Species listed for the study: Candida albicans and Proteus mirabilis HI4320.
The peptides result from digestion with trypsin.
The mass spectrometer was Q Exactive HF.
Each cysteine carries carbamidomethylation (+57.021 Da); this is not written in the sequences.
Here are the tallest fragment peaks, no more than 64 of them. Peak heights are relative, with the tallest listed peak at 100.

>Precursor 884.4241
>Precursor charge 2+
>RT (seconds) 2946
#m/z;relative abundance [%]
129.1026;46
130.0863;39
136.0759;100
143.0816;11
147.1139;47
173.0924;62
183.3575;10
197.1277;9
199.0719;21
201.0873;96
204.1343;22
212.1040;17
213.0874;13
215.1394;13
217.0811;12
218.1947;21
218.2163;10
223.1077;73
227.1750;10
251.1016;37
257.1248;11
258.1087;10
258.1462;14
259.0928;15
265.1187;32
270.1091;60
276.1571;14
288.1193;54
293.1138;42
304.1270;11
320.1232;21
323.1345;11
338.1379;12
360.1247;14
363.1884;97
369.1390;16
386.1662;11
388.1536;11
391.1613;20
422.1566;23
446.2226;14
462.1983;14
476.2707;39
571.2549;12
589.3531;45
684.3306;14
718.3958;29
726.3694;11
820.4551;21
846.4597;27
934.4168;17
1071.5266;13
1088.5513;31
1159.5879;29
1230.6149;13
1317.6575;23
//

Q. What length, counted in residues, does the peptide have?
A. 16 residues.

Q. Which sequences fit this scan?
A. AESYSAANQQELLSEK
Assignment confidence: 99%
Competing matches: -

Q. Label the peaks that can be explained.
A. 147.1139 [y1] | 276.1571 [y2] | 363.1884 [y3] | 476.2707 [y4] | 589.3531 [y5] | 718.3958 [y6] | 846.4597 [y7] | 1088.5513 [y9] | 1159.5879 [y10] | 1230.6149 [y11] | 1317.6575 [y12] | 201.0873 [b2] | 288.1193 [b3] | 129.1026 [y1-H2O] | 130.0863 [y1-NH3] | 258.1462 [y2-H2O] | 1071.5266 [y9-NH3] | 270.1091 [b3-H2O] | 173.0924 [a2] | 143.0816 [int. AA] | 199.0719 [int. ES-H2O] | 217.0811 [int. ES] | 223.1077 [int. SY-CO] | 227.1750 [int. LL] | 251.1016 [int. SY] | 257.1248 [int. QQ] | 258.1087 [int. QE] | 386.1662 [int. QQE] | 136.0759 [immonium Y]